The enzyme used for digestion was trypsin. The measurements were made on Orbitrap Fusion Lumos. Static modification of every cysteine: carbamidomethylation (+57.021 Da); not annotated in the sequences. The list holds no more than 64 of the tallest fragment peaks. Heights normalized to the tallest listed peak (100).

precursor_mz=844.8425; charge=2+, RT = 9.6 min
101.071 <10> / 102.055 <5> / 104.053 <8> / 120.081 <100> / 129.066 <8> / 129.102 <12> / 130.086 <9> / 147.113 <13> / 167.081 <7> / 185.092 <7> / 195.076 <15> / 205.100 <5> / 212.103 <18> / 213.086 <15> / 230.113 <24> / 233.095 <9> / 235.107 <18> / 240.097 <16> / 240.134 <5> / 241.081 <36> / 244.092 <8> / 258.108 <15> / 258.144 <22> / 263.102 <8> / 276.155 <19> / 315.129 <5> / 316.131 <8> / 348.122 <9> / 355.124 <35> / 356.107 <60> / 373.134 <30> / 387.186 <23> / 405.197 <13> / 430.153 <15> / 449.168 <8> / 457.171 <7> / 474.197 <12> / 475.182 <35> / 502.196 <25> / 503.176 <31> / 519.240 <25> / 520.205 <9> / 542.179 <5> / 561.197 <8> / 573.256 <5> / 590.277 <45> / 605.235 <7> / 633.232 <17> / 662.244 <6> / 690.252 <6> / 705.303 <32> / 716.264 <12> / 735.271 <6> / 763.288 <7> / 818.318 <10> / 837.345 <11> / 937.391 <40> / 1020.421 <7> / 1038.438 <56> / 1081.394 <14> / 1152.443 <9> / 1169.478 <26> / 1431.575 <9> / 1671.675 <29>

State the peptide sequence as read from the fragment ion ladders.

The precursor ion (m/z 844.8425, charge 2+) has a neutral mass of 1687.670 Da.

y-ion series, C-terminus onward, starting at 19.018 (water plus a proton):
y1 147.113: +128.095 = K
y2 276.155: +129.042 = E
y3 405.197: +129.042 = E
y4 519.240: +114.043 = N
y5 590.277: +71.037 = A
y6 705.303: +115.026 = D
y8 937.391: +232.088 = a gap (could be M + T, in either order)
y9 1038.438: +101.047 = T
y10 1169.478: +131.040 = M
y12 1431.575: +262.097 = a gap (could be D + F, or M + M, in either order)
MH+ exceeds the last y ion by 257.10, corresponding to a gap (could be A + W, or C(+57.02) + P, or E + Q, in either order)

Reading the b ions from the N-terminus, with a proton (1.007) as the start:
b2 258.108: +257.101 = a gap (could be A + W, or C(+57.02) + P, or E + Q, in either order)
b3 373.134: +115.026 = D
b4 520.205: +147.071 = F

These steps get as far as {257.101}DFMT{232.088}DANEEK, leaving the gaps open.

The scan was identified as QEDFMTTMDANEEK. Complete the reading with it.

The gap of 257.101 is QE, calculated 257.101.
The gap of 232.088 is TM, calculated 232.088.
Calculated mass 1687.671 Da; observed 1687.670 Da.

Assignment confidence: confident
Annotation:
101.071	a_1+
102.055	immonium E
104.053	immonium M
120.081	immonium F
129.102	y_1-H2O+
130.086	y_1-NH3+
147.113	y_1+
205.100	MT-CO internal
230.113	a_2+
233.095	MT internal
235.107	DF-CO internal
240.097	b_2-H2O+
241.081	b_2-NH3+
244.092	NE internal
258.108	b_2+
258.144	y_2-H2O+
263.102	DF internal
276.155	y_2+
315.129	ANE internal
348.122	TMD internal
355.124	b_3-H2O+
356.107	b_3-NH3+
373.134	b_3+
387.186	y_3-H2O+
405.197	y_3+
430.153	DANE internal
449.168	TTMD internal
502.196	b_4-H2O+
503.176	b_4-NH3+
519.240	y_4+
520.205	b_4+
573.256	y_5-NH3+
590.277	y_5+
633.232	b_5-H2O+
705.303	y_6+
735.271	b_6-NH3+
937.391	y_8+
1020.421	y_9-H2O+
1038.438	y_9+
1081.394	b_9-H2O+
1169.478	y_10+
1431.575	y_12+